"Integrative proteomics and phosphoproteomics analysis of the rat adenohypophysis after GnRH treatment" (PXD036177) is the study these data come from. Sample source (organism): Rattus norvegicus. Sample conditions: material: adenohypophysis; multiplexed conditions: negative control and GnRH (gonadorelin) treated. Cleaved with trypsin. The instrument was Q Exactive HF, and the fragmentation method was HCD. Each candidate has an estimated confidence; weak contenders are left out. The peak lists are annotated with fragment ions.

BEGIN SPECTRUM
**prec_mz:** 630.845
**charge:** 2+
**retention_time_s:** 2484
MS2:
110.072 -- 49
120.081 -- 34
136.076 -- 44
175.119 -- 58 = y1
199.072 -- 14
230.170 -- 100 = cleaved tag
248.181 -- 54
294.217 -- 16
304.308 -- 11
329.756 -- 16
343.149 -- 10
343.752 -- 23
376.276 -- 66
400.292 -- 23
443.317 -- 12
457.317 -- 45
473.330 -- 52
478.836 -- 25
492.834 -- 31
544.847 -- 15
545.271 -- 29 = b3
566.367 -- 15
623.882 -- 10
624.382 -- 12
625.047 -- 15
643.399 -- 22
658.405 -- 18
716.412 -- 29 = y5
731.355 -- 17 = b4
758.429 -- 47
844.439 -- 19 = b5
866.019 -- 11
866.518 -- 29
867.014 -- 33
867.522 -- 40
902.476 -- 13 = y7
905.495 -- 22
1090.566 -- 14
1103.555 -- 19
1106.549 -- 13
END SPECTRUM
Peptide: [TMT6plex]-EADWILER
P(correct): 0.90
Could also be: none close
PTMs: a TMT 6/10/11-plex tag on the N-terminus; Theoretical neutral mass: 1259.6713 Da; Matched intensity: 24%; Protein: Alpha-ketoglutarate-dependent dioxygenase alkB homolog 3 (Alkbh3, Q5XIC8); Protein's organism: Rattus norvegicus; Neutral mass: 1259.675 Da; Residues whose order the peaks leave open: A2-D3, L6-E7